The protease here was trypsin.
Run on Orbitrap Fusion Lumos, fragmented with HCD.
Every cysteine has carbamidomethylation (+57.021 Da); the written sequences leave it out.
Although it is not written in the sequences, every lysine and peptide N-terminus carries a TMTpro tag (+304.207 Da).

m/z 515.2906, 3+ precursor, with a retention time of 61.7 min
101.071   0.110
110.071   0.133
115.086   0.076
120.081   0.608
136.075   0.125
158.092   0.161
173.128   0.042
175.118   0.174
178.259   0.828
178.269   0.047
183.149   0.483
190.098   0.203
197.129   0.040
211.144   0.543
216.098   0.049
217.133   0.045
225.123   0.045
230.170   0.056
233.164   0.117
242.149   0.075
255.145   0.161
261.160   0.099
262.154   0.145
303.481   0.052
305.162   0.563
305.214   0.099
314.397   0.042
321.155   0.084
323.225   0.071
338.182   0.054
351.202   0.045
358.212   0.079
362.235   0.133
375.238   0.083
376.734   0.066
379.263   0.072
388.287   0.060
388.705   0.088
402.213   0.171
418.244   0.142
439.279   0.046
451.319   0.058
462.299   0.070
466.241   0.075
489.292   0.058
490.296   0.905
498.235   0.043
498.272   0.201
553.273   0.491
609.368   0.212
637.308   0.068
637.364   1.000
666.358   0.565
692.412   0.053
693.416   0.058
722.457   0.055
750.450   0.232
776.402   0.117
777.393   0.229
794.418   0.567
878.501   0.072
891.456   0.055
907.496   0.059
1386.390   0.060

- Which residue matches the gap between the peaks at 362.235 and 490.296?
  Between the peaks lies a gap of 128.061, matching glutamine (Q), for which the residue mass is 128.059.

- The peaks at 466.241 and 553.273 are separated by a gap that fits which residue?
  The gap amounts to 87.032; the matching residue is serine (S) at residue mass 87.032.

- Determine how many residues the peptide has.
  10 residues long.

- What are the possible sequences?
  GQFLQLSQYR
Certainty: 0.99

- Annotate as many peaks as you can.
  y1 175.118, y2 338.182, y3 466.241, y4 553.273, y5 666.358, y6 794.418, y7 907.496, b1 362.235, b2 490.296, b3 637.364, b4 750.450, b5 878.501, y1-NH3 158.092, y2-NH3 321.155, y6-H2O 776.402, y6-NH3 777.393, y6-H2O^2 388.705, a2 462.299, a3 609.368, a4 722.457, internal SQ 216.098, internal FL-CO 233.164, internal LQ 242.149, internal FL 261.160, Imm-Q 101.071, Imm-F 120.081, Imm-Y 136.075, cleaved tag 305.214